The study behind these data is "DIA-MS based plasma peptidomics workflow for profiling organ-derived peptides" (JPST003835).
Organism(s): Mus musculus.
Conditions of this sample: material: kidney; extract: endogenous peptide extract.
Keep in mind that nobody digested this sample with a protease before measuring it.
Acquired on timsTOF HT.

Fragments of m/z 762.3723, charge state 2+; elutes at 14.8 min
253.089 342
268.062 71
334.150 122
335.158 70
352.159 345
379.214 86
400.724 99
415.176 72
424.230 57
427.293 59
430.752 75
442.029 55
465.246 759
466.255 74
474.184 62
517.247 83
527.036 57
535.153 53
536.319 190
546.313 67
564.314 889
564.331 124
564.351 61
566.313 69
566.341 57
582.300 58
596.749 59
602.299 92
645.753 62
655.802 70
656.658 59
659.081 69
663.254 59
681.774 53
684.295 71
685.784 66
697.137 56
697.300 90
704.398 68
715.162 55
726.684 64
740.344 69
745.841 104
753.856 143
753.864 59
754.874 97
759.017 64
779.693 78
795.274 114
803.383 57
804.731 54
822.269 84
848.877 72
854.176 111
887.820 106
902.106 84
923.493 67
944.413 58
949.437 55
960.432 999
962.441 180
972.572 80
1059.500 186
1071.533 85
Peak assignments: 517.247: y4; 960.432: y8; 1059.500: y9 +V; 253.089: b2 +DH; 352.159: b3 +V; 465.246: b4 +L; 564.314: b5 +V; 582.300: b10 2+; 334.150: b3-H2O; 536.319: a5; 753.856: precursor-NH3 2+
Possible sequences:
1) DHVLVPMSQRNNN - 0.99
Modified residues: none; Theoretical neutral mass: 1522.7311 Da; Mass error: -0.7 ppm; Bonds covered: 6 of 12; Taxon: Mus musculus; Precursor neutral mass: 1522.730 Da